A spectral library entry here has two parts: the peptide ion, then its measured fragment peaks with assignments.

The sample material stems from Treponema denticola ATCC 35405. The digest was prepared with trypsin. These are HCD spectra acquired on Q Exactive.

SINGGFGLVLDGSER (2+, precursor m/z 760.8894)
1) 120.08 67 (imm. F)
2) 128.11 6
3) 129.10 18
4) 130.07 5
5) 130.09 8
6) 136.08 7
7) 147.11 12
8) 159.09 12
9) 172.07 25 (int NG)
10) 173.13 93 (a2)
11) 175.12 27 (y1)
12) 199.11 25
13) 199.18 82
14) 201.12 23 (b2)
15) 212.07 5
16) 212.10 4
17) 217.13 8
18) 218.15 22
19) 227.10 39
20) 227.18 64
21) 229.09 23 (int NGG)
22) 245.13 7
23) 275.18 4
24) 281.09 4
25) 297.16 7 (b3-18)
26) 298.11 6
27) 315.17 5 (b3)
28) 333.18 8
29) 366.18 5
30) 374.17 6 (y3-17)
31) 388.16 5
32) 394.17 4
33) 404.22 8
34) 413.18 11
35) 414.18 4
36) 416.16 6
37) 430.20 5 (y4-18)
38) 448.22 100 (y4)
39) 496.22 4
40) 501.25 9
41) 514.23 5
42) 518.26 8
43) 529.24 5
44) 563.24 21 (y5)
45) 573.77 7
46) 632.30 11
47) 659.30 5 (y6-17)
48) 676.33 36 (y6)
49) 733.35 14
50) 775.40 43 (y7)
51) 888.48 15 (y8)
52) 919.43 14
53) 920.43 22
54) 929.39 6
55) 945.50 59 (y9)
56) 1048.46 6
57) 1049.47 11
58) 1092.57 18 (y10)
59) 1145.53 5
60) 1146.52 16
61) 1149.59 15 (y11)
62) 1206.61 22 (y12)
63) 1303.63 7 (y13-17)
64) 1320.65 19 (y13)
How sure: high

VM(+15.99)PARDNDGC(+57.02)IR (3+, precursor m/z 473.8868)
1) 120.08 3
2) 129.10 100
3) 130.09 13
4) 133.04 6 (imm. C(cam))
5) 136.08 13
6) 141.10 8
7) 147.11 25
8) 155.08 3
9) 155.12 11
10) 158.09 7 (y1-17)
11) 159.08 3
12) 159.11 9
13) 166.06 7
14) 166.09 88
15) 167.09 4
16) 169.10 5
17) 175.12 29 (y1)
18) 183.11 6 (b2-64)
19) 200.14 4
20) 201.12 3
21) 209.09 3
22) 215.14 4
23) 226.12 8
24) 229.12 5
25) 230.08 3
26) 240.13 3
27) 244.13 5
28) 244.17 7
29) 246.16 4
30) 246.18 5
31) 247.11 5 (b2)
32) 248.16 6
33) 251.15 7
34) 258.14 3
35) 275.21 6
36) 288.20 5 (y2)
37) 338.18 13
38) 340.12 4
39) 343.21 7
40) 372.18 3
41) 410.24 3
42) 419.53 3
43) 422.17 8
44) 429.68 3
45) 440.23 9 (int PARD)
46) 453.21 5
47) 486.21 3
48) 505.26 27 (y4)
49) 538.75 4 (y9^2+)
50) 578.76 7 (y10-17^2+)
51) 587.28 52 (y10^2+)
52) 590.27 4
53) 620.28 4 (y5)
54) 628.80 9
55) 632.31 15
56) 669.30 11 (b6-17)
57) 696.37 5
58) 703.47 6
59) 734.32 10 (y6)
60) 795.34 4
61) 849.35 7 (y7)
62) 886.35 4
63) 971.44 4
64) 1059.46 5 (y9-17)
How sure: high

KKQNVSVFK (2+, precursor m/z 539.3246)
1) 120.08 40 (imm. F)
2) 129.10 100 (y1-18)
3) 130.09 39 (y1-17)
4) 136.08 6
5) 147.11 44 (y1)
6) 159.11 3 (int VS-28)
7) 166.06 5
8) 175.12 4
9) 186.12 4 (int NV-28)
10) 187.11 6 (int VS)
11) 199.18 7
12) 214.12 7 (int NV)
13) 220.11 3
14) 222.12 3
15) 222.16 5
16) 225.10 3
17) 237.13 5
18) 240.13 3
19) 240.17 4 (b2-17)
20) 243.11 8 (int QN)
21) 257.16 3 (int KQ)
22) 257.20 8 (b2)
23) 276.17 8 (y2-18)
24) 283.14 4
25) 294.18 38 (y2)
26) 297.16 4
27) 324.17 4
28) 325.15 5
29) 329.21 4
30) 341.19 3
31) 342.18 9 (int QNV)
32) 367.24 3 (b3-18)
33) 370.23 3
34) 378.74 6
35) 382.21 6
36) 393.25 5 (y3)
37) 394.17 9
38) 411.20 7
39) 412.18 5
40) 429.21 4 (int QNVS)
41) 470.27 4 (int KQNV)
42) 475.28 4 (y8^2+)
43) 480.28 11 (y4)
44) 493.24 4
45) 510.26 6
46) 553.35 3
47) 557.30 3
48) 579.35 3 (y5)
49) 581.34 3 (b5-17)
50) 587.33 4
51) 598.37 6 (b5)
52) 656.37 4
53) 685.40 5 (b6)
54) 693.40 8 (y6)
55) 749.37 3
56) 756.47 3 (a7)
57) 767.44 4 (b7-17)
58) 784.46 9 (b7)
59) 785.45 3
60) 803.44 5 (y7-18)
61) 804.43 11 (y7-17)
62) 821.45 14 (y7)
63) 931.54 4 (b8)
64) 949.55 10 (y8)
How sure: high

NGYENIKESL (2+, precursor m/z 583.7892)
1) 120.08 19
2) 127.05 9
3) 129.10 100
4) 130.09 14
5) 132.10 12 (y1)
6) 136.08 94 (imm. Y)
7) 142.12 5
8) 144.08 13 (a2)
9) 147.11 19
10) 157.10 8
11) 157.13 4
12) 169.10 3
13) 171.11 4
14) 172.07 23 (b2)
15) 173.09 3
16) 173.13 5
17) 175.12 13
18) 183.11 4
19) 186.12 6
20) 187.14 31
21) 193.10 12
22) 195.11 4
23) 197.13 5
24) 199.18 4
25) 200.14 6
26) 201.12 6 (y2-18)
27) 215.14 13
28) 219.13 8 (y2)
29) 226.08 6
30) 226.12 4
31) 228.14 6
32) 231.08 5
33) 240.13 12
34) 242.19 6
35) 244.09 16
36) 248.16 5
37) 258.15 7
38) 260.20 4
39) 265.12 4
40) 273.09 5
41) 276.10 8
42) 290.11 12
43) 293.11 5
44) 301.08 4
45) 311.17 4
46) 317.13 3 (b3-18)
47) 318.11 7 (b3-17)
48) 335.13 14 (b3)
49) 357.18 5 (int ENI)
50) 407.16 5 (int YEN)
51) 458.26 4 (y4-18)
52) 468.24 4
53) 476.27 20 (y4)
54) 485.27 4 (int ENIK)
55) 596.30 6
56) 614.32 4
57) 642.34 7
58) 668.35 4
59) 777.41 5
60) 805.40 6
61) 838.41 5
62) 880.40 5
63) 890.49 4
64) 951.50 6
How sure: high